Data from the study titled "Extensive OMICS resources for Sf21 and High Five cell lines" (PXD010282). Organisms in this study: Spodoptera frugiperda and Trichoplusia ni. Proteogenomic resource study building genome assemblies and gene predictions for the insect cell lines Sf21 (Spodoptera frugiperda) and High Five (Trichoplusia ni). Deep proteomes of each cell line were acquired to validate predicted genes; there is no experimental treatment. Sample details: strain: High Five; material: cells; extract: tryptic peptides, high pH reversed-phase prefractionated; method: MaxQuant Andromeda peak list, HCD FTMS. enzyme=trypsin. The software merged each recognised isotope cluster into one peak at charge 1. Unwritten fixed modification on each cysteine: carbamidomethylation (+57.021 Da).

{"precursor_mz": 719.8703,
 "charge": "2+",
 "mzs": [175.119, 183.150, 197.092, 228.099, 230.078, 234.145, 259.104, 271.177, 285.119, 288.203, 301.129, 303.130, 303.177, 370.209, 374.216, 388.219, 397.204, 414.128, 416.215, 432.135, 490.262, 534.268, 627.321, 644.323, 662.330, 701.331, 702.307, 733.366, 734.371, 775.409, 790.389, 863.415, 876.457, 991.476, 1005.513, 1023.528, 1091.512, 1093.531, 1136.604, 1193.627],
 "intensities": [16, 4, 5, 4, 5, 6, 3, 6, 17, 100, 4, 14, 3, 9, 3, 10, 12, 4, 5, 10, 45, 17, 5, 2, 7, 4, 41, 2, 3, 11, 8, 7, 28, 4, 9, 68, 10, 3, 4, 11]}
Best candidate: SGTGIFTLQHYSK (99%)
Mods: none
Explained intensity: 52%
From protein: DNA-directed RNA polymerase subunit (LOC113498815, A0A7E5W2L6)
Neutral mass: 1437.726 Da
Matched peaks: {"234.15": "y2", "397.20": "y3", "534.27": "y4", "662.33": "y5", "775.41": "y6", "876.46": "y7", "1023.53": "y8", "1136.60": "y9", "1193.63": "y10", "303.13": "b4", "416.22": "b5", "644.32": "y5-H2O", "1005.51": "y8-H2O", "228.10": "b3-H2O", "285.12": "b4-H2O", "388.22": "a5", "301.13": "int. HY", "490.26": "int. FTLQ"}